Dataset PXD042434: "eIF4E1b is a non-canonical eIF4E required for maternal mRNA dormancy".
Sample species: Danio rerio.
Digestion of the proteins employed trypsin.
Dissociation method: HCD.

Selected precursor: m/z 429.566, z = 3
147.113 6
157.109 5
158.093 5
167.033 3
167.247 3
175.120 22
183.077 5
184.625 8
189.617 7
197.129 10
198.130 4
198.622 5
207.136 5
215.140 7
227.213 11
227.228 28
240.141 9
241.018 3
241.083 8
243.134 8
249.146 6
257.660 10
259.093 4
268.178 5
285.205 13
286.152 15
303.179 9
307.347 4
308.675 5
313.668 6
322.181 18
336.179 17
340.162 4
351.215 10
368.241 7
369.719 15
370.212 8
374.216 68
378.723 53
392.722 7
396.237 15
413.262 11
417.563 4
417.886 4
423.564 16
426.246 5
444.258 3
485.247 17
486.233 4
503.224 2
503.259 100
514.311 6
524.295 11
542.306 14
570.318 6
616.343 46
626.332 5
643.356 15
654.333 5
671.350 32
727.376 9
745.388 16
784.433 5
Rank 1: RKQEELEAQR
Confidence: 99%
Formula: C52H91N19O19; Source protein: GRB10-interacting GYF protein 2 (gigyf2, Q4KME6); Protein positions: 877-886; Species: Danio rerio; Neutral mass: 1285.676 Da; Order not fixed by the main ion series: R1-K2
Peaks accounted for: 175.120 -> y1; 303.179 -> y2; 374.216 -> y3; 503.259 -> y4; 616.343 -> y5; 308.675 -> y5++; 745.388 -> y6; 285.205 -> b2; 413.262 -> b3; 207.136 -> b3++; 542.306 -> b4; 671.350 -> b5; 336.179 -> b5++; 784.433 -> b6; 392.722 -> b6++; 157.109 -> y1-H2O; 158.093 -> y1-NH3; 286.152 -> y2-NH3; 485.247 -> y4-H2O; 486.233 -> y4-NH3; 727.376 -> y6-H2O; 268.178 -> b2-NH3; 396.237 -> b3-NH3; 198.130 -> b3-H2O++; 198.622 -> b3-NH3++; 524.295 -> b4-H2O; 514.311 -> a4; 643.356 -> a5; 423.564 -> precursor-H2O+++; 215.140 -> internal EL-CO; 241.083 -> internal EE-H2O; 243.134 -> internal EL; 259.093 -> internal EE